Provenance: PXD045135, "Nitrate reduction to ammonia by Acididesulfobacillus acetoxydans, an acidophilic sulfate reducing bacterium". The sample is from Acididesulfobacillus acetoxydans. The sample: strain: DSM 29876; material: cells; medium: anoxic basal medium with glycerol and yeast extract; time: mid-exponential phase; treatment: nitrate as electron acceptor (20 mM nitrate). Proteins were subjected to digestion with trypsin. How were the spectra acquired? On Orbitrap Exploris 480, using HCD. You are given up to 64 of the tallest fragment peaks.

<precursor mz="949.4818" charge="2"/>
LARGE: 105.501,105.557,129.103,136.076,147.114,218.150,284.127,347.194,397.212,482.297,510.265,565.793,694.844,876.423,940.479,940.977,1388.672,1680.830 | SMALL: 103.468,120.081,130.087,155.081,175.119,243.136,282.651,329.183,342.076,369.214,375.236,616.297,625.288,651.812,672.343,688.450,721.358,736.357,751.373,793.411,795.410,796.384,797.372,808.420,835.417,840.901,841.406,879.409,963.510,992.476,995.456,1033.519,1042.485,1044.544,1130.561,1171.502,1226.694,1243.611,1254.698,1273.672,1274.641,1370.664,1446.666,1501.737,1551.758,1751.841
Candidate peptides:
  PGEILPAREFYDYEAK 0.99
PTMs: none | Elemental formula: C88H128N20O27 | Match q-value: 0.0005 | Source protein: D-alanine--D-alanine ligase (ddl, A0A8S0VXI6) | Location: 253-268 | Protein's organism: Acididesulfobacillus acetoxydans | Measured neutral mass: 1896.949 Da | Termini: one end was not made by the enzyme
Peaks accounted for:
120.081: imm F
129.103: y1-H2O
130.087: y1-NH3
136.076: imm Y
147.114: y1
155.081: b2
218.150: y2
243.136: internal-EI
284.127: b3
329.183: y3-H2O
347.194: y3
369.214: a4
397.212: b4
510.265: y4
625.288: y5
694.844: b12 2+
751.373: y12 2+
840.901: b14 2+
876.423: b15 2+
940.479: prec-H2O 2+
940.977: prec-H2O 2+ isotope
1273.672: b11
1370.664: b12-H2O
1388.672: b12
1501.737: y12
1551.758: b13
1751.841: b15